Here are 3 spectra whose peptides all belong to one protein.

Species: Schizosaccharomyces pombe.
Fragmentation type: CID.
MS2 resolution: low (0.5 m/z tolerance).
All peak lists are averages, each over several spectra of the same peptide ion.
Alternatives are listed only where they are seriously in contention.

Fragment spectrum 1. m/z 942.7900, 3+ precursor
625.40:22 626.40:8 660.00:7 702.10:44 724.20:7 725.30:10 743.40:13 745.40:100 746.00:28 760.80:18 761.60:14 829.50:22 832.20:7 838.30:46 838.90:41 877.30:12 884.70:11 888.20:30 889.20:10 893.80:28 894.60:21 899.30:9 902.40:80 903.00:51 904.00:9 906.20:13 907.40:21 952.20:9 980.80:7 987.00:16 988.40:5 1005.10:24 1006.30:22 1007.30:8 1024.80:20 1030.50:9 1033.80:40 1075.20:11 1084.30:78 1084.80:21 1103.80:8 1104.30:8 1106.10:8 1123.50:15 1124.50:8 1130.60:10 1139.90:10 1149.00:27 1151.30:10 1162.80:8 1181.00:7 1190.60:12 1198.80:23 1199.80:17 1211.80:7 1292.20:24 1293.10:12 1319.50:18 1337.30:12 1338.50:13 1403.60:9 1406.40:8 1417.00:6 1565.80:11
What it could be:
#1 ENWTETYVQWSPM[+15.9949]GTYLVSLHLR 99%
Peaks accounted for: 625.40 y5, 724.20 y6, 702.10 y12 2+, 745.40 y13 2+, 838.30 y14 2+, 902.40 y15 2+, 952.20 y16 2+, 1033.80 y17 2+, 1084.30 y18 2+, 1149.00 y19 2+, 1292.20 y21 2+, 907.40 b7-NH3, 1319.50 b10-H2O, 1123.50 a9, 626.40 y5 13C

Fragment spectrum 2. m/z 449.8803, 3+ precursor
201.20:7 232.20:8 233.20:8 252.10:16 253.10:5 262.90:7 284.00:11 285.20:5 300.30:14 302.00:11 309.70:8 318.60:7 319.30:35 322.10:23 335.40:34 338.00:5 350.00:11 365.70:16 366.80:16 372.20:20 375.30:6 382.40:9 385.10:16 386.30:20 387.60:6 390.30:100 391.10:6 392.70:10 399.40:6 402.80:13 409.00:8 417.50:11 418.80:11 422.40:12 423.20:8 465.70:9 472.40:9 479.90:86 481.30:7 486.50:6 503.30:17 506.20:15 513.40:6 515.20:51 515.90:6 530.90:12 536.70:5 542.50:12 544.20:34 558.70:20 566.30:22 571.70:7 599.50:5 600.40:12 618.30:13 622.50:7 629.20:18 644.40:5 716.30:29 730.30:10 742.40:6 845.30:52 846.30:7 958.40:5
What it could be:
#1 HC[+57.0215]FVWDIASGR 99%
Peaks accounted for: 232.20 y2, 319.30 y3, 390.30 y4, 503.30 y5, 252.10 y5 2+, 618.30 y6, 309.70 y6 2+, 402.80 y7 2+, 544.20 b4, 730.30 b5, 365.70 b5 2+, 845.30 b6, 958.40 b7, 479.90 b7 2+, 515.20 b8 2+, 558.70 b9 2+, 372.20 y4-H2O, 506.20 b8-H2O 2+, 391.10 y4 13C, 846.30 b6 13C

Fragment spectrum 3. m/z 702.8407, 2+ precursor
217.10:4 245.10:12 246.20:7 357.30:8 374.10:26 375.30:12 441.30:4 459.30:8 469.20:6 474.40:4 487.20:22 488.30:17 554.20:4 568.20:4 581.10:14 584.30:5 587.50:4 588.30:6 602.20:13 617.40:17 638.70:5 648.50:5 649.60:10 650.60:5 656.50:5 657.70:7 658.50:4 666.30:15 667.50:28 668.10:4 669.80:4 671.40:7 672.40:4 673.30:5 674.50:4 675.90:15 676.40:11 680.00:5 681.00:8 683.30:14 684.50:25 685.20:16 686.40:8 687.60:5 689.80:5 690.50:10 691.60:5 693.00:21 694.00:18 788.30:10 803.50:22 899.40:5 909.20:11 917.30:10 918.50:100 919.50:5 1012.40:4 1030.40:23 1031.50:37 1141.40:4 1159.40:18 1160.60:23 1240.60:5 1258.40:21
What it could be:
#1 DEEIDVSELEVK 99%
Peaks accounted for: 246.20 y2, 488.30 y4, 617.40 y5, 803.50 y7, 918.50 y8, 1031.50 y9, 1160.60 y10, 581.10 y10 2+, 245.10 b2, 374.10 b3, 487.20 b4, 602.20 b5, 788.30 b7, 917.30 b8, 1030.40 b9, 1159.40 b10, 357.30 y3-H2O, 469.20 b4-H2O, 584.30 b5-H2O, 683.30 b6-H2O, 899.40 b8-H2O, 1012.40 b9-H2O, 1141.40 b10-H2O, 1240.60 b11-H2O, 217.10 a2, 459.30 a4, 673.30 a6, 919.50 y8 13C

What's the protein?
Eukaryotic translation initiation factor 3 subunit B (SPAC25G10.08, Q10425).

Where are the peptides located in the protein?
DEEIDVSELEVK (17-28), ENWTETYVQWSPMGTYLVSLHLR (192-214), HCFVWDIASGR (278-288).

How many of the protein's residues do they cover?
Residues covered: 46; residues in the protein: 725; coverage: 6%.